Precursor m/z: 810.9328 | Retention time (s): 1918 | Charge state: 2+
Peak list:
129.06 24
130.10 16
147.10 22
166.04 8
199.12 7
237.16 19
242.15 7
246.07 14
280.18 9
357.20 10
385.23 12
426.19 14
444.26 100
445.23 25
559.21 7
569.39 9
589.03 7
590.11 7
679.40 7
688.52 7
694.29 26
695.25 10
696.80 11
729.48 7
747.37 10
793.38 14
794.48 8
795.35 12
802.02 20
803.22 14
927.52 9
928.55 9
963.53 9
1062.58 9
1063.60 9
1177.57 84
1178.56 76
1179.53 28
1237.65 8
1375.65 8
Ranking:
1. LDRPPDTPAVDPTVK, probability 0.99
Mods: none
Elemental formula: C71H117N19O24
Error: -0.5 ppm
Intensity explained: 72%
Bond coverage: 10 of 14
Measured neutral mass: 1619.851 Da
Residues the ladder does not order: L1-D2, P4-D6, P12-T13
Labelled peaks: 129.06 y1-H2O, 147.10 y1, 246.07 y2, 357.20 a3, 385.23 b3, 426.19 y4-H2O, 444.26 y4, 445.23 y4+i, 559.21 y5, 679.40 b13-H2O²⁺, 694.29 b6, 695.25 b6+i, 696.80 y13²⁺, 729.48 y7, 795.35 b7, 802.02 precursor-H2O²⁺, 927.52 y9, 963.53 b9, 1062.58 b10, 1177.57 b11, 1178.56 b11+i, 1375.65 b13

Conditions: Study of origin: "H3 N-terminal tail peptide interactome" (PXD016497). The sample comes from Xenopus laevis. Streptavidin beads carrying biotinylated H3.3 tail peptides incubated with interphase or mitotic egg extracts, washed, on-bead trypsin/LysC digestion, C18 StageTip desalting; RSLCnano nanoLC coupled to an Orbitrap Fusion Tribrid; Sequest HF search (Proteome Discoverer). Recorded for this sample: material: egg extract; extract: biotinylated H3.3 N-terminal tail peptide pull-down, streptavidin beads. Digested with trypsin. Fragmentation type: HCD. Fragments were measured at unit resolution, so match them within 0.5 m/z.